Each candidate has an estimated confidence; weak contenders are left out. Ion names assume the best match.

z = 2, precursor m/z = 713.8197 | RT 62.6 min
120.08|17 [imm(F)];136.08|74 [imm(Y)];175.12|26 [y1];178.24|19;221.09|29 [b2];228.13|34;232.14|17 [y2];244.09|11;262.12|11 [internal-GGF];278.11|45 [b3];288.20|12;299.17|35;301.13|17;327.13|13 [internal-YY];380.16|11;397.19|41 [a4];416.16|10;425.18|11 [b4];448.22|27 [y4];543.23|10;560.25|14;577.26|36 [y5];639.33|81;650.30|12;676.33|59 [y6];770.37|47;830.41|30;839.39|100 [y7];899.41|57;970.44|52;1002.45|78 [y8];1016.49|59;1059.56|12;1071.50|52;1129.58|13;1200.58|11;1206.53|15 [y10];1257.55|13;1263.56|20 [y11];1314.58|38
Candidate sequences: {"YGGFYYVESEGR": "99%"}
Modifications: none; Elemental formula: C66H87N15O21; Monoisotopic mass: 1425.6201 Da; Bond coverage: 10 of 11; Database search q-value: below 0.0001
Probable co-eluting peptide: LNAIWGNAVEQGR, 2+, precursor 714.37. Ions: b2 228.13, b3 299.17, y8 830.41, y9 1016.49, y10 1129.58

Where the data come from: The biological material was derived from Moorella thermoacetica ATCC 39073. Sample details: strain: ATCC 39073. The proteins had been digested by trypsin. Instrument used: Orbitrap Fusion Lumos. Fragmentation used: HCD.